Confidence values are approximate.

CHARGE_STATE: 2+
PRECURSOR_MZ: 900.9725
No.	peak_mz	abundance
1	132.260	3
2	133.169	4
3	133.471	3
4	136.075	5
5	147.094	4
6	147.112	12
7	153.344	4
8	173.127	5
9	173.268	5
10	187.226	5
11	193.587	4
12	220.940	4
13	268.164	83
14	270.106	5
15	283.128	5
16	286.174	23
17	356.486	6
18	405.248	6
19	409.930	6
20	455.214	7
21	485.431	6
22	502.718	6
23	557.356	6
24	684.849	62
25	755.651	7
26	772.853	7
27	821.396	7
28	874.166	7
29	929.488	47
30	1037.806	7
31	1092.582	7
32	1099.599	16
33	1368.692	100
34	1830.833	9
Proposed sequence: ATLFPGDGIGPEIAESVK
Chance of being right: 90%
Theoretical neutral mass: 1799.9305 Da
Mass error: -0.0 ppm
Order not shown by the fragments: A1-L3, P5-D7, G8-I9, G10-V17
Assignments:
y1: 147.112
b3-H2O: 268.164
internal PGD: 270.106
b3: 286.174
y14²⁺: 684.849
y9: 929.488
y11: 1099.599
y14: 1368.692

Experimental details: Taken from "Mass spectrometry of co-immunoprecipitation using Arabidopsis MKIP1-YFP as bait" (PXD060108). Organism of origin: Arabidopsis thaliana. The protease here was trypsin. Data were collected on Q Exactive. Where isotope peaks gave a fragment's charge, it was converted to its singly charged m/z.